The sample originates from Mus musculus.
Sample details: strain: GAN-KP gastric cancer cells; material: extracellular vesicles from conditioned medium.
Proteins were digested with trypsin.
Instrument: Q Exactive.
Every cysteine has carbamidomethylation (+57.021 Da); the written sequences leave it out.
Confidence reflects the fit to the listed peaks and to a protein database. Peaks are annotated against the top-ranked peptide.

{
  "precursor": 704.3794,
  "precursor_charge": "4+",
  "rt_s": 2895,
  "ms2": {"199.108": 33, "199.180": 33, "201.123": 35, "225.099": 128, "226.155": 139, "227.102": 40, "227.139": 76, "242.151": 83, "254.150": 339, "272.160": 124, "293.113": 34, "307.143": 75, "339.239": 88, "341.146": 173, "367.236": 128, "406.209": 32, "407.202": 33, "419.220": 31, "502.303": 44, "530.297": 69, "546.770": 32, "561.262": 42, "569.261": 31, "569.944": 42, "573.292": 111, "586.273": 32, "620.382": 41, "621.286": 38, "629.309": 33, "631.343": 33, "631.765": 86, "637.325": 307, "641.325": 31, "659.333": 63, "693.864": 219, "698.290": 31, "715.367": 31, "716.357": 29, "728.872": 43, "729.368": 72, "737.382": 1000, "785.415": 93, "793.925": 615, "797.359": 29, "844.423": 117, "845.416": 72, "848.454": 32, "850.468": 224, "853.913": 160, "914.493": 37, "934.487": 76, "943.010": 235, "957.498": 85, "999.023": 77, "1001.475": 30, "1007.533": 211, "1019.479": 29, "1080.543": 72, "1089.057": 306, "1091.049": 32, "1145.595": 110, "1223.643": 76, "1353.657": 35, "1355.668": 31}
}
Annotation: 1145.595 y9, 573.292 y9++, 637.325 y10++, 693.864 y11++, 737.382 y12++, 793.925 y13++, 850.468 y14++, 914.493 y15++, 943.010 y16++, 1007.533 y17++, 1089.057 y18++, 1223.643 y21++, 848.454 y22+++, 272.160 b3, 419.220 y7-NH3++, 728.872 y12-NH3++, 785.415 y13-NH3++, 934.487 y16-NH3++, 999.023 y17-NH3++, 1080.543 y18-NH3++, 254.150 b3-H2O, 620.382 b7-H2O, 199.108 int(TP), 201.123 int(IS), 242.151 int(QL), 293.113 int(YE), 367.236 int(PGVI), 530.297 int(PGVIY), 729.368 y12-NH3++ isotope
Suggested sequence: GLTPGVIYEGQLISIQQYGHREVTR [very high]
Formula: C125H200N36O38
Matched intensity: 70%
Backbone bonds with an ion: 12 of 24
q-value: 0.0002
From protein: Fibronectin (Fn1, P11276)
Location: 670-694
Species: Mus musculus
Neutral mass: 2813.488 Da